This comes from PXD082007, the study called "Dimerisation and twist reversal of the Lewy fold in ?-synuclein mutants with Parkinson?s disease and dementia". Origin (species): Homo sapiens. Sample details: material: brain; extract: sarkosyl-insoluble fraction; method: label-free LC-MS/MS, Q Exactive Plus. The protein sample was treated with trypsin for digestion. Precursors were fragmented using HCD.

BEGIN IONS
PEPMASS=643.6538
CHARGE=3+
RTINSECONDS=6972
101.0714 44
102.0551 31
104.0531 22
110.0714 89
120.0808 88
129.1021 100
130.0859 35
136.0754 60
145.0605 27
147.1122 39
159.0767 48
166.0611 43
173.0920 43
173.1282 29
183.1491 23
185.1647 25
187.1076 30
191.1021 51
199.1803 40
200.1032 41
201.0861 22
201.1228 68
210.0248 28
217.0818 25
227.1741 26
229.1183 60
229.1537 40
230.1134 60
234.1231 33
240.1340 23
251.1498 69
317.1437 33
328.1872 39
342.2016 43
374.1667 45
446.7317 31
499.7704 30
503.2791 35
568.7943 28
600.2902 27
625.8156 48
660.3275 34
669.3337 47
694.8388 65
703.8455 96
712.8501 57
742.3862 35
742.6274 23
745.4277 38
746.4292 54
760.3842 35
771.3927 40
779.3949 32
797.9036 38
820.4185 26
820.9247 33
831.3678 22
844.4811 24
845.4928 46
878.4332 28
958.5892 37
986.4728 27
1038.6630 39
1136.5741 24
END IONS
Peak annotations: y2+ +TA at 191.1021, b2+ +IH at 251.1498, b4++ +DL at 240.1340, b7++ +REQ at 446.7317, b8++ +L at 503.2791, b9+ +M at 1136.5741, b9++ at 568.7943, b10++ +N at 625.8156, b11++ +S at 669.3337, b12++ +S at 712.8501, b14++ +LG at 797.9036, y2-H2O+ at 173.0920, y3-H2O+ at 230.1134, y4-H2O+ at 317.1437, y5-H2O+ at 374.1667, b11-H2O++ at 660.3275, b12-H2O++ at 703.8455, b13-H2O++ at 760.3842, immonium Q at 101.0714, immonium E at 102.0551, immonium M at 104.0531, immonium H at 110.0714
Likeliest peptide: IHDLREQLMNSSLGSGTA - firm
Elemental formula: C79H133N25O29S; Precursor mass error: -1.3 ppm; Share of listed intensity explained: 37%; Cleavages seen: 10 of 17; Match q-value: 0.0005; Source protein: Disks large homolog 4 (DLG4, P78352); Taxon: Homo sapiens; Termini: one end was not made by the enzyme